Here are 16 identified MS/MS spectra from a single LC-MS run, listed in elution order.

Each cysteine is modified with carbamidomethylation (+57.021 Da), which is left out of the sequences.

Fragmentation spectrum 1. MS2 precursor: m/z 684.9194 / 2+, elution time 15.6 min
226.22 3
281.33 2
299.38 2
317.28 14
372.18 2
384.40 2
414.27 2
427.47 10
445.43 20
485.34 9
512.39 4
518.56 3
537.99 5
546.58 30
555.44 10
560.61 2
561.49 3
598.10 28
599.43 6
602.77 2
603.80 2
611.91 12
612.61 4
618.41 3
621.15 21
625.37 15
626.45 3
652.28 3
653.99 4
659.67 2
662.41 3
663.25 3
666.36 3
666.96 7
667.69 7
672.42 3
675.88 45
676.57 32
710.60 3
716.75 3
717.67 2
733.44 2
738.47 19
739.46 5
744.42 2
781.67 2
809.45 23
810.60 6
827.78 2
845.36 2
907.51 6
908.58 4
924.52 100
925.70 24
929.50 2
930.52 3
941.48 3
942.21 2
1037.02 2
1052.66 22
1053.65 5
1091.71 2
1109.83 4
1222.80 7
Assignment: RVQQILADKGIK
How sure: firm
Calculated mass: 1367.8249 Da; Mass error: -0.5 ppm
Ion assignments: y3 (317.28), b3 (384.40), y4-H2O (427.47), y4 (445.43), b4 (512.39), b10-H2O 2+ (546.58), b10 2+ (555.44), y11-H2O 2+ (598.10), b11 2+ (611.91), b5 (625.37), b5 iso1 (626.45), p-H2O 2+ (675.88), b6 (738.47), b6 iso1 (739.46), y7 (744.42), b7 (809.45), b7 iso1 (810.60), b8-NH3 (907.51), b8-NH3 iso1 (908.58), b8 (924.52), b8 iso1 (925.70), b9 (1052.66), b9 iso1 (1053.65), b10-H2O (1091.71), b11 (1222.80)

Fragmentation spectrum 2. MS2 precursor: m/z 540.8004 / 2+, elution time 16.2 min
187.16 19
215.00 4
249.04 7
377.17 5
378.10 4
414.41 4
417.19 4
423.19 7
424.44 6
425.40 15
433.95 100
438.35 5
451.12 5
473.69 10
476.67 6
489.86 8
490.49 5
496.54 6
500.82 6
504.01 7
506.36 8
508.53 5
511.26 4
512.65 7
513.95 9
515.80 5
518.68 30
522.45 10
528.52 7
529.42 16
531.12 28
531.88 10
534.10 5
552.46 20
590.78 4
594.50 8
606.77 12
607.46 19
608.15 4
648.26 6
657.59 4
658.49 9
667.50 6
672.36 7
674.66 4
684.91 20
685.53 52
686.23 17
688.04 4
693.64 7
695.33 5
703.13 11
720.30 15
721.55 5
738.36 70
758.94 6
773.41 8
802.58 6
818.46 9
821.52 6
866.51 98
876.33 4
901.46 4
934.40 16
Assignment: TIKADEYIK
How sure: firm
Calculated mass: 1079.5863 Da; Mass error: -0.0 ppm
Ion assignments: a2 (187.16), b4 (414.41), y3 (423.19), y7 2+ (433.95), b5-H2O (511.26), b5 (529.42), y4 (552.46), b6 (658.49), y5 (667.50), y6 (738.36), b7 (821.52), y7 (866.51), b8 (934.40)

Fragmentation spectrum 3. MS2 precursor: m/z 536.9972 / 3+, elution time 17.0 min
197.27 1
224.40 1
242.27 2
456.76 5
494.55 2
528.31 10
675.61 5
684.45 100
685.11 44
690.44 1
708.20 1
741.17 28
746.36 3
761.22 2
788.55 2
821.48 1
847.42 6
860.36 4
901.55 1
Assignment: KIPAGQIIIQGTNKK
How sure: good
Calculated mass: 1607.9723 Da; Mass error: -1.6 ppm
Ion assignments: b2 (242.27), y13 3+ (456.76), y14 3+ (494.55), y13 2+ (684.45), y14 2+ (741.17), y7 (788.55), b8 (821.48), y8 (901.55)

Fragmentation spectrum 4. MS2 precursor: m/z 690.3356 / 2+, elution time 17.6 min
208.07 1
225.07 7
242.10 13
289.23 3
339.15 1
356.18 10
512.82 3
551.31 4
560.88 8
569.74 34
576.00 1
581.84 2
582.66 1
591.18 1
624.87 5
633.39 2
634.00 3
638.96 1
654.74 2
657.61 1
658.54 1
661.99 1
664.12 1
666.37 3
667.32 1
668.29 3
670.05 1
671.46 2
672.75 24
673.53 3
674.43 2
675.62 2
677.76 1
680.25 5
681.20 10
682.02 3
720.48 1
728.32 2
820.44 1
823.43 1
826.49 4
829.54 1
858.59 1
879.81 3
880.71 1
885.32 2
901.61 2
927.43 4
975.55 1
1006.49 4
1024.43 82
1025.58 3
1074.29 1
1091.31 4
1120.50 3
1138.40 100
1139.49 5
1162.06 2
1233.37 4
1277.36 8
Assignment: LQNPTCDYVAAK
How sure: firm
Calculated mass: 1378.6551 Da; Mass error: +1.1 ppm
Ion assignments: b2-NH3 (225.07), b2 (242.10), y3 (289.23), b3 (356.18), y9 2+ (512.82), y5 (551.31), y10-H2O 2+ (560.88), y10 2+ (569.74), y11-H2O 2+ (624.87), y11 2+ (634.00), y6 (666.37), y6 iso1 (667.32), p-H2O 2+ (681.20), y7 (826.49), y8 (927.43), y9-H2O (1006.49), y9 (1024.43), y9 iso1 (1025.58), b9 (1091.31), y10-H2O (1120.50), y10 (1138.40), y10 iso1 (1139.49), b11 (1233.37)

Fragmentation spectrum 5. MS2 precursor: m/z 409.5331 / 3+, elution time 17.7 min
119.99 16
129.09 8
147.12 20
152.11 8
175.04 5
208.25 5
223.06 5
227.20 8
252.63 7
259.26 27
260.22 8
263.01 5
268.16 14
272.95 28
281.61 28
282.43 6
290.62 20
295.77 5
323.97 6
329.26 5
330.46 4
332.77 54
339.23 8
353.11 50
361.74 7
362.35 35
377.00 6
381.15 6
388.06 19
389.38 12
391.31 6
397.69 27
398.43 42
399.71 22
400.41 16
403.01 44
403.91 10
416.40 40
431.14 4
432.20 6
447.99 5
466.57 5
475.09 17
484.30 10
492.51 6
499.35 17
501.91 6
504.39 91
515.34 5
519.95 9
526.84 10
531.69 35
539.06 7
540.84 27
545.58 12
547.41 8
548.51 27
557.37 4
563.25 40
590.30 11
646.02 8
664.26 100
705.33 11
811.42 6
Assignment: RTASFCDELK
How sure: firm
Calculated mass: 1225.5761 Da; Mass error: +1.1 ppm
Ion assignments: imm. F (119.99), a1 or y1-H2O (129.09), y1 (147.12), y4 2+ (252.63), y2 (260.22), b3 (329.26), y5 2+ (332.77), b6 2+ (362.35), y3 (389.38), b8 2+ (484.30), y4 (504.39), y9-H2O 2+ (526.84), b9 2+ (540.84), b5 (563.25), y5 (664.26), b6-H2O (705.33), y6 (811.42)

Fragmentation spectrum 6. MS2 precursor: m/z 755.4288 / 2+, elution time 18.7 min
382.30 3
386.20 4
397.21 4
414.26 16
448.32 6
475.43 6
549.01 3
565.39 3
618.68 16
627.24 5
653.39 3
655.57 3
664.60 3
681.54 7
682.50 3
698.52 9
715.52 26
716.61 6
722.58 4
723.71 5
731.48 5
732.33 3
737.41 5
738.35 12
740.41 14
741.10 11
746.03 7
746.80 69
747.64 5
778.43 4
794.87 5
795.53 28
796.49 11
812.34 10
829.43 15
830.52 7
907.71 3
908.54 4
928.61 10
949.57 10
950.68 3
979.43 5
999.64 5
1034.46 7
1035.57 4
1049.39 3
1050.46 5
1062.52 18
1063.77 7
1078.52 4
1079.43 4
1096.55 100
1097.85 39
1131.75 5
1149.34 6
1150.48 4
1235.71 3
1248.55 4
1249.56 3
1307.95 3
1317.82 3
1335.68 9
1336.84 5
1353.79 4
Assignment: SGIRPAVNPGISVSR
How sure: firm
Calculated mass: 1508.8423 Da; Mass error: +0.5 ppm
Ion assignments: a4 (386.20), b4-NH3 (397.21), b4 (414.26), y4 (448.32), y11 2+ (549.01), b6-NH3 (565.39), a7 (653.39), b7 (681.54), b7 iso1 (682.50), y7-NH3 (698.52), y7 (715.52), y7 iso1 (716.61), p-H2O 2+ (746.80), b8-NH3 (778.43), b8 (795.53), b8 iso1 (796.49), y8-NH3 (812.34), y8 (829.43), y8 iso1 (830.52), y9 (928.61), b10 (949.57), b10 iso1 (950.68), y10 (999.64), b11 (1062.52), y11 (1096.55), b12-H2O (1131.75), y12-NH3 (1235.71), b14-H2O (1317.82), b14 (1335.68), b14 iso1 (1336.84)

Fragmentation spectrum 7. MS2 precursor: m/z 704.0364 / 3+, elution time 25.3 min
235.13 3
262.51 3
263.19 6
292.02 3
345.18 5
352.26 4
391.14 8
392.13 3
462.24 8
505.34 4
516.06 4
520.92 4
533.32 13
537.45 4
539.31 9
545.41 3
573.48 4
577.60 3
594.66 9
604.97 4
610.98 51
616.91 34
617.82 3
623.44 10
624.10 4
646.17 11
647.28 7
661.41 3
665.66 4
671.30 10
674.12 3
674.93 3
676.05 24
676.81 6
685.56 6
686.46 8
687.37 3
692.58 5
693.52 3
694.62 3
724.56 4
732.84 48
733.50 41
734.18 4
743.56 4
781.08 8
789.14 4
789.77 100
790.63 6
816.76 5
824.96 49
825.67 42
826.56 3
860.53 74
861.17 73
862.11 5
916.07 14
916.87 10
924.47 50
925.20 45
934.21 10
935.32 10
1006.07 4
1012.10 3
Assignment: VYQAALNYNSAVIKDDAVR
How sure: firm
Calculated mass: 2109.0855 Da; Mass error: +0.9 ppm
Ion assignments: a2 (235.13), b2 (263.19), y3 (345.18), b3 (391.14), b4 (462.24), b5 (533.32), y10 2+ (537.45), y11 2+ (594.66), y17 3+ (616.91), b6 (646.17), y18 3+ (671.30), y12 2+ (676.05), y6-NH3 (686.46), y6-NH3 iso1 (687.37), y13 2+ (732.84), y14 2+ (789.77), y15 2+ (824.96), y16 2+ (860.53), y17 2+ (924.47), y18 2+ (1006.07)

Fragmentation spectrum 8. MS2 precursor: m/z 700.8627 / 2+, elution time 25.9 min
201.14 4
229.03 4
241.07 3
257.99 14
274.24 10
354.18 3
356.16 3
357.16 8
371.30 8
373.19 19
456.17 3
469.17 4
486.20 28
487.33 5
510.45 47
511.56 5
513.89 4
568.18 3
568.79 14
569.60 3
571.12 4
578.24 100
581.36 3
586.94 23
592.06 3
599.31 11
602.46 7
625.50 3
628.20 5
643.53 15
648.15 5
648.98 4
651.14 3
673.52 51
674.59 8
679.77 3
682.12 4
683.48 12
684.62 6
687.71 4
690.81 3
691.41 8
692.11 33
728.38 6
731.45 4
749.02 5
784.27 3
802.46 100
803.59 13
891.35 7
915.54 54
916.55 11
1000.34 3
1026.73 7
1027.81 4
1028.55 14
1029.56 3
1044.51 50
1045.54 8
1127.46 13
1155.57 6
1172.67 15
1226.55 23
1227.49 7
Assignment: DIQEIEYHVVR
How sure: firm
Calculated mass: 1399.7096 Da; Mass error: +0.9 ppm
Ion assignments: a2 (201.14), b2 (229.03), y2 (274.24), y3-NH3 (356.16), b3 (357.16), y3 (373.19), b4-NH3 (469.17), b4 (486.20), b4 iso1 (487.33), y4 (510.45), y4 iso1 (511.56), b5-H2O (581.36), y9 2+ (586.94), b5 (599.31), y10 2+ (643.53), y5 (673.52), y5 iso1 (674.59), p-H2O 2+ (692.11), b6 (728.38), y6 (802.46), y6 iso1 (803.59), b7 (891.35), y7 (915.54), y7 iso1 (916.55), b8 (1028.55), b8 iso1 (1029.56), y8 (1044.51), y8 iso1 (1045.54), b9 (1127.46), y9-NH3 (1155.57), y9 (1172.67), b10 (1226.55), b10 iso1 (1227.49)

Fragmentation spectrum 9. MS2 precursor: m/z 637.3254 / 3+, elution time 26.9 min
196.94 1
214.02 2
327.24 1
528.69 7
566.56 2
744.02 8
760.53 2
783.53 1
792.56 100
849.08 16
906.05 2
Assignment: VNIPPVLHM[+15.9949]GSCVDISR
How sure: good
Calculated mass: 1908.9550 Da; Mass error: -0.3 ppm
Ion assignments: b2 (214.02), b3 (327.24), y13 2+ (744.02), y14 2+ (792.56), y15 2+ (849.08)

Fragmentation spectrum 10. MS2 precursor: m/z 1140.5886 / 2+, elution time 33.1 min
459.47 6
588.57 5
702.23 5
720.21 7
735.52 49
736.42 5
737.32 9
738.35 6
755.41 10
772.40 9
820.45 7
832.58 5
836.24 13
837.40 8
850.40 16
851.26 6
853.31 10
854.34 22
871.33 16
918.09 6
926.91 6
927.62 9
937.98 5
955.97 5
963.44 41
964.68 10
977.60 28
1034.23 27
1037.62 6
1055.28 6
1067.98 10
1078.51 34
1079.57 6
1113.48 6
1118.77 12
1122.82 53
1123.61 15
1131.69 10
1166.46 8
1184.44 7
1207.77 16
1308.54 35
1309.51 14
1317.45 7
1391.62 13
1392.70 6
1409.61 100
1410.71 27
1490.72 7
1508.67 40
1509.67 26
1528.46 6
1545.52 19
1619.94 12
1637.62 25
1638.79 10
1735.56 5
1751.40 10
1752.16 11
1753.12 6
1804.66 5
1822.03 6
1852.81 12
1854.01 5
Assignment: VNLTTNEVTTEDLDFELAKK
How sure: firm
Calculated mass: 2279.1533 Da; Mass error: +4.1 ppm
Ion assignments: y6 (735.52), y6 iso1 (736.42), b7 (772.40), y7 (850.40), y7 iso1 (851.26), b8-H2O (853.31), b8-NH3 (854.34), b8 (871.33), y16 2+ (926.91), y8 (963.44), y17 2+ (977.60), y18 2+ (1034.23), y9 (1078.51), y9 iso1 (1079.57), p-H2O 2+ (1131.69), b11-H2O (1184.44), y11 (1308.54), y11 iso1 (1309.51), b12 (1317.45), y12-H2O (1391.62), y12-H2O iso1 (1392.70), y12 (1409.61), y12 iso1 (1410.71), y13-H2O (1490.72), y13 (1508.67), y13 iso1 (1509.67), b14-NH3 (1528.46), b14 (1545.52), y14 (1637.62), y14 iso1 (1638.79), b16-NH3 (1804.66), y16 (1852.81), y16 iso1 (1854.01)

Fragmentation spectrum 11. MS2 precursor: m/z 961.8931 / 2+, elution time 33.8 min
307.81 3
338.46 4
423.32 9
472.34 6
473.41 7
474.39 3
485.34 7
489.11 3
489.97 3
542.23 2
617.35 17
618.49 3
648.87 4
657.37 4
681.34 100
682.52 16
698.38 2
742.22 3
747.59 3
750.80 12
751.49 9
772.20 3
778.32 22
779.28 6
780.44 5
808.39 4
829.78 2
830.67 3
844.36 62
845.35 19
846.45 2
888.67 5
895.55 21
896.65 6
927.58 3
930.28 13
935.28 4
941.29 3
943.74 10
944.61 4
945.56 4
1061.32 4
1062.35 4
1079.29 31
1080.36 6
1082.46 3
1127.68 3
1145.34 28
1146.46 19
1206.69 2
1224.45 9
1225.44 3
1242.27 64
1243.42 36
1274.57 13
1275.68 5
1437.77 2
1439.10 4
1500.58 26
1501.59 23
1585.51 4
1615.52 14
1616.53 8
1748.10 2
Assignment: FCDPEEWDYPVM[+15.9949]YR
How sure: firm
Calculated mass: 1921.7651 Da; Mass error: +3.4 ppm
Ion assignments: b3 (423.32), y3 (485.34), y5 (681.34), y5 iso1 (682.52), y11 2+ (750.80), b6 (778.32), b6 iso1 (779.28), y12 2+ (808.39), y6 (844.36), y6 iso1 (845.35), y7-H2O (941.29), b8-H2O (1061.32), b8-H2O iso1 (1062.35), b8 (1079.29), b8 iso1 (1080.36), y8 (1145.34), y8 iso1 (1146.46), b9-H2O (1224.45), b9-H2O iso1 (1225.44), b9 (1242.27), b9 iso1 (1243.42), y9 (1274.57), y9 iso1 (1275.68), y11 (1500.58), y11 iso1 (1501.59), b12 (1585.51), y12 (1615.52), y12 iso1 (1616.53)

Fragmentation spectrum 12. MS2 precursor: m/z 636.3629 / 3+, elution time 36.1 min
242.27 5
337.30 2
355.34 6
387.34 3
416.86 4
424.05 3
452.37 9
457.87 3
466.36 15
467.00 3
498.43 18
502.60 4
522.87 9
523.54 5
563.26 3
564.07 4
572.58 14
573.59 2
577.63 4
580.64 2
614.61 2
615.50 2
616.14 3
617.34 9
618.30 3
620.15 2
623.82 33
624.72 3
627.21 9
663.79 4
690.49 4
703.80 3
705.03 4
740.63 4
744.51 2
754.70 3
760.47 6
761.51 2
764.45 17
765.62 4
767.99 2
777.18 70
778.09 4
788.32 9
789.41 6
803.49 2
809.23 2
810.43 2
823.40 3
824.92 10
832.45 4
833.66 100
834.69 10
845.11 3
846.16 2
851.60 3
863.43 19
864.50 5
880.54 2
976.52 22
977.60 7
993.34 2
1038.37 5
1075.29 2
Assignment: LKLPENHVIVFDDLVR
How sure: firm
Calculated mass: 1906.0676 Da; Mass error: -0.4 ppm
Ion assignments: b2 (242.27), b3-H2O (337.30), b3 (355.34), y3 (387.34), b4 (452.37), b8 2+ (466.36), b9 2+ (522.87), b10 2+ (572.58), y5 (617.34), y5 iso1 (618.30), y6 (764.45), y6 iso1 (765.62), y13 2+ (777.18), y14-NH3 2+ or y14-H2O 2+ (824.92), b7 (832.45), y14 2+ (833.66), y7 (863.43), y7 iso1 (864.50), y8 (976.52), y8 iso1 (977.60)

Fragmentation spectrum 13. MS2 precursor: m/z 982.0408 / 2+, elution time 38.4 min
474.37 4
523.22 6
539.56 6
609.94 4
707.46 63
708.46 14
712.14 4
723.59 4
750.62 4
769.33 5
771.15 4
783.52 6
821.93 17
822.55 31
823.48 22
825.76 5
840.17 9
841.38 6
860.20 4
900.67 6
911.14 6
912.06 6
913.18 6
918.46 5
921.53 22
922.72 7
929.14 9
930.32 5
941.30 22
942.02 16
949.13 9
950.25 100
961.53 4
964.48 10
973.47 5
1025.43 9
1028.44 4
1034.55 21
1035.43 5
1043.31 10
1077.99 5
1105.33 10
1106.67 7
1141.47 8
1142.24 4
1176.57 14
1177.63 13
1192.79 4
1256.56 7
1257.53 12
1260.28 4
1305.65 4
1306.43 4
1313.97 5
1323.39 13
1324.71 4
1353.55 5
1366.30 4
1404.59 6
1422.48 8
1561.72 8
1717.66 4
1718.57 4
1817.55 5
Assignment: EALNLVM[+15.9949]AALVDPAHGVVK
How sure: firm
Calculated mass: 1962.0608 Da; Mass error: +3.2 ppm
Ion assignments: b5-H2O (523.22), y7 (707.46), y7 iso1 (708.46), b7-H2O (769.33), y8 (822.55), b8-H2O (840.17), y9 (921.53), y9 iso1 (922.72), b9 (929.14), b9 iso1 (930.32), b10-NH3 (1025.43), y10 (1034.55), y10 iso1 (1035.43), y11 (1105.33), b11 (1141.47), y12 (1176.57), y12 iso1 (1177.63), b12 (1256.56), y13-H2O (1305.65), y13 (1323.39), b13 (1353.55), y14-H2O (1404.59), b15 (1561.72), b17 (1717.66), b17 iso1 (1718.57)

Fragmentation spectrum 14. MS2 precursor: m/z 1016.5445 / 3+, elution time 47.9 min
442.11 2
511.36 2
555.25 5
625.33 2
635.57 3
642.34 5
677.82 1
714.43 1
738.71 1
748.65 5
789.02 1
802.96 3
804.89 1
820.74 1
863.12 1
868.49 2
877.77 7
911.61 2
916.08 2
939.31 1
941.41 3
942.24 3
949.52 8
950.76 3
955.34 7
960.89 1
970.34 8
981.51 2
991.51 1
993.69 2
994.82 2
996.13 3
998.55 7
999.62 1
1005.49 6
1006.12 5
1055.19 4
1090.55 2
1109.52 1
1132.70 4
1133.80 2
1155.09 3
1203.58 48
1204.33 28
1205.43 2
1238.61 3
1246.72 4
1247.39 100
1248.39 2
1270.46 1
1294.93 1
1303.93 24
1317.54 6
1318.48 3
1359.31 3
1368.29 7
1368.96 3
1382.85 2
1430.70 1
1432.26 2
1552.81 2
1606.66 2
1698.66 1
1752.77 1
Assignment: LAQEISPEAVAGCLIIIHPVNISGFENR
How sure: firm
Calculated mass: 3046.5910 Da; Mass error: +6.8 ppm
Ion assignments: b5 (555.25), y11 2+ (635.57), b6 (642.34), y13 2+ (748.65), y22 3+ (802.96), b8 (868.49), y16 2+ (941.41), y26 3+ (955.34), y17 2+ (970.34), y18 2+ (1005.49), y19 2+ (1055.19), y20 2+ (1090.55), y10 (1132.70), y10 iso1 (1133.80), y21 2+ (1155.09), y22 2+ (1203.58), y23 2+ (1247.39), y24 2+ (1303.93), y25-H2O 2+ (1359.31), y25 2+ (1368.29), b15 (1552.81)

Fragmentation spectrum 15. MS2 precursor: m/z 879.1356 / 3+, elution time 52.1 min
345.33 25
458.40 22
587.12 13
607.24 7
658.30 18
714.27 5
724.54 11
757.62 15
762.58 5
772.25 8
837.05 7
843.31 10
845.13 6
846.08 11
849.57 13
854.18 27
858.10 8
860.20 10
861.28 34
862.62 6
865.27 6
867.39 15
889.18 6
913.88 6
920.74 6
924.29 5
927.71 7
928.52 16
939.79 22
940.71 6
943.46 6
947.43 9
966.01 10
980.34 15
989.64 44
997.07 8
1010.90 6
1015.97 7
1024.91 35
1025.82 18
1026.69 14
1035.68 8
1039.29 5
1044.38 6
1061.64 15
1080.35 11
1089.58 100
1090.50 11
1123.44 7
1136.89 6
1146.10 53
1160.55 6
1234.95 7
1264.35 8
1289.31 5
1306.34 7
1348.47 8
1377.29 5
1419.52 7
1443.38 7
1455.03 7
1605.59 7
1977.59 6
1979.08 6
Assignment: SALQNATSVASSFLTTEAVVAELPTK
How sure: good
Calculated mass: 2634.3752 Da; Mass error: +3.7 ppm
Ion assignments: y3 (345.33), y4 (458.40), y6 (658.30), y7 (757.62), b17-H2O 2+ (846.08), y9 (927.71), b19 2+ (939.79), b10 (943.46), b20 2+ (989.64), b21 2+ (1024.91), y21 2+ (1061.64), b22 2+ (1089.58), b23 2+ (1146.10)

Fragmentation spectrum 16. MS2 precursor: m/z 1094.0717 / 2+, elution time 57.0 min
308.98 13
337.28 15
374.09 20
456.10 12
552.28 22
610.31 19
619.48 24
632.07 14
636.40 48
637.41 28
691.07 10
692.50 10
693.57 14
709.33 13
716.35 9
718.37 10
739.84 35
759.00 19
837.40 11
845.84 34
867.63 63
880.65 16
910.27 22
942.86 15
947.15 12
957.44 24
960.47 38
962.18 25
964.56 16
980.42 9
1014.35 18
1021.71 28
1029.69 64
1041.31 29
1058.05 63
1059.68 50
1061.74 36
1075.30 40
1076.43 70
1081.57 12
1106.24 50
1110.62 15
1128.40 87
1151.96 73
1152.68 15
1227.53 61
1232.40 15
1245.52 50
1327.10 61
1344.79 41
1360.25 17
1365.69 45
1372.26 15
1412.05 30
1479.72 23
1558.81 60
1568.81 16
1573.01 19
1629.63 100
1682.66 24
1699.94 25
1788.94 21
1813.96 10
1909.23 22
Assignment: GLVEADM[+15.9949]EVVADAIEAALINK
How sure: good
Calculated mass: 2186.1141 Da; Mass error: +6.8 ppm
Ion assignments: y3 (374.09), b9 (960.47), b10 (1059.68), y11-H2O (1110.62), y11 (1128.40), y12 (1227.53), b12 (1245.52), y13 (1327.10), b15 (1558.81), b16 (1629.63), y16-H2O (1699.94), y17 (1788.94), b18 (1813.96)

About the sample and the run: The study covers Acetobacterium wieringae and Anaerotignum neopropionicum DSM 3847. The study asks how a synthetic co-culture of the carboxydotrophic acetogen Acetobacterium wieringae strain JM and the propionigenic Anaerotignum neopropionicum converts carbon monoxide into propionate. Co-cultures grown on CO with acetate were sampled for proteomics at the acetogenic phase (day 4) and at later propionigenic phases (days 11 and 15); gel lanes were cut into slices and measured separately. Recorded for this sample: strain: Acetobacterium wieringae strain JM + Anaerotignum neopropionicum DSM 3847; material: cell pellet; treatment: carbon monoxide with 20 mM acetate; medium: basal medium with 1 mM formate, 0.1 g/L yeast extract, 20 mM acetate, CO/N2/CO2 (50:30:20) headspace; time: day 4; extract: SDS lysate, in-gel trypsin digest; fraction: gel slice 2. Protein digestion was performed with trypsin. Fragment spectra were generated by CID and measured on LTQ Orbitrap. Fragment masses are of low resolution, good to about 0.5 m/z.